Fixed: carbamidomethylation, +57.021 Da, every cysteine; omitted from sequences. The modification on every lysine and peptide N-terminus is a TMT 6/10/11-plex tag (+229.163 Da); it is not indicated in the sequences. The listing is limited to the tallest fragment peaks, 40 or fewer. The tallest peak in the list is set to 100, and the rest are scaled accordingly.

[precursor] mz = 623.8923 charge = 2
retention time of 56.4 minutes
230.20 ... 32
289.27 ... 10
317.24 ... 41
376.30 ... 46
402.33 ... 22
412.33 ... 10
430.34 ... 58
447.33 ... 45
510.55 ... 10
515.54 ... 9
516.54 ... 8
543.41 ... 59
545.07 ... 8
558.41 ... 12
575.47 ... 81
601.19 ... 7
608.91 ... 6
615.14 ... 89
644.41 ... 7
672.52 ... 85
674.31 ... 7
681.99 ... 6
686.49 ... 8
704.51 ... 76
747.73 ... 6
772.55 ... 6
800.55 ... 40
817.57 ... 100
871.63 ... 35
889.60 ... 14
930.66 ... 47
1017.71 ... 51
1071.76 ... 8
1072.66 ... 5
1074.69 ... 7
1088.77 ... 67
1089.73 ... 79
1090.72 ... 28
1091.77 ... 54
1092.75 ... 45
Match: SILEQAK, probability 0.99
PTMs: only the fixed ones
Chemical formula: C50[13C]8H101N11[15N]2O16
Calculated monoisotopic mass: 1245.7698 Da
Mass error: +0.2 ppm
Residues whose order the peaks leave open: none
Peak identities:
m/z 289.27: a1
m/z 317.24: b1
m/z 376.30: y1
m/z 402.33: a2
m/z 412.33: b2-H2O
m/z 430.34: b2
m/z 447.33: y2
m/z 515.54: a3
m/z 543.41: b3
m/z 558.41: y3-NH3
m/z 575.47: y3
m/z 615.14: parent-H2O++
m/z 644.41: a4
m/z 672.52: b4
m/z 686.49: y4-H2O
m/z 704.51: y4
m/z 772.55: a5
m/z 800.55: b5
m/z 817.57: y5
m/z 871.63: b6
m/z 930.66: y6

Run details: The origin of the sample is Homo sapiens. Digested with trypsin. Note that the data were acquired on Orbitrap Fusion Lumos with CID fragmentation. MS2 resolution: low (0.5 m/z tolerance).